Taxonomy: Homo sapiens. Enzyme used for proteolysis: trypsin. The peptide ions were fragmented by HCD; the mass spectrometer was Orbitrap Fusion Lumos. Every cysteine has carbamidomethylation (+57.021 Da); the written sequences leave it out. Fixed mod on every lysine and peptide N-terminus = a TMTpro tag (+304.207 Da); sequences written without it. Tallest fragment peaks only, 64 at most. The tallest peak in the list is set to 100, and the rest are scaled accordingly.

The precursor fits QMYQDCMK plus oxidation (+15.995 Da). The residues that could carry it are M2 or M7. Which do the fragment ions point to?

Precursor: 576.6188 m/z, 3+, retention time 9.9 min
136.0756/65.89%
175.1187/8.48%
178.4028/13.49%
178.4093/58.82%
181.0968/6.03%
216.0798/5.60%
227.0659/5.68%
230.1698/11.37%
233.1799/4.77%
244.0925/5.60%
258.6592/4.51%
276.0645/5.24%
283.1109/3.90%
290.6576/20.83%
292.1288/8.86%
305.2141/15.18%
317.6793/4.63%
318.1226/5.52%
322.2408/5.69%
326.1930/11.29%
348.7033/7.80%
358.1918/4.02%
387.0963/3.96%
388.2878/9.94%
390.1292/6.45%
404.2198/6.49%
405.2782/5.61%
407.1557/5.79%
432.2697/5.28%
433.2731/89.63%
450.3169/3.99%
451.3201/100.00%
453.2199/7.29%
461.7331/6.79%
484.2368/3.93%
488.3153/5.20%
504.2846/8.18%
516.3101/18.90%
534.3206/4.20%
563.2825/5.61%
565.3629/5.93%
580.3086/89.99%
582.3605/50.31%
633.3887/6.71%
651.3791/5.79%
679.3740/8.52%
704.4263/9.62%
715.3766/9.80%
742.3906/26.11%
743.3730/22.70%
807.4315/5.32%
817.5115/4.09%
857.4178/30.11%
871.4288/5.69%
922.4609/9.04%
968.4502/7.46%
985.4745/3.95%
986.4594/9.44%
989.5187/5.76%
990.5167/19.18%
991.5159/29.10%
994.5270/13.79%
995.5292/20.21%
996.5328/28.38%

QM(+15.99)YQDCMK, with M2 as the site. Looking at b2 at 580.3086, y2 at 582.3605 and y4 at 857.4178, the match is with M2, not with M7.

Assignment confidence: 99%
Fragment assignments:
451.3201  y1
580.3086  b2
433.2731  b1
136.0756  immonium Y
582.3605  y2
857.4178  y4
742.3906  y3
743.3730  b3
516.3101  b2-64
305.2141  intact tag
715.3766  a3
986.4594  b5
922.4609  b5-64
292.1288  internal YQ
679.3740  b3-64
968.4502  b5-18
407.1557  internal YQD
871.4288  b4
405.2782  a1
563.2825  b2-17
244.0925  internal QD
807.4315  b4-64
276.0645  internal DC
985.4745  y5
484.2368  y5-18^2